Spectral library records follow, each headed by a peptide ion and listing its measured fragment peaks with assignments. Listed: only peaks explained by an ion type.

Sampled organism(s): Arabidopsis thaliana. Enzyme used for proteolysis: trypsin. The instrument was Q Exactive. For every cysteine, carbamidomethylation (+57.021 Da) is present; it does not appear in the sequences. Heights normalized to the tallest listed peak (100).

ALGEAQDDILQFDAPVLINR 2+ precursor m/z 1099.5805
371.199 5 b4
472.206 5 internal QDDI
515.332 10 y4
570.297 4 b6
711.456 34 y6
782.493 45 y7
800.338 15 b8
897.521 32 y8
913.425 13 b9
1044.581 63 y9
1155.630 11 y10-NH3
1172.652 65 y10
1285.732 100 y11
1398.815 29 y12
1513.838 41 y13
1628.857 54 y14
1756.924 27 y15
Probability correct: 0.99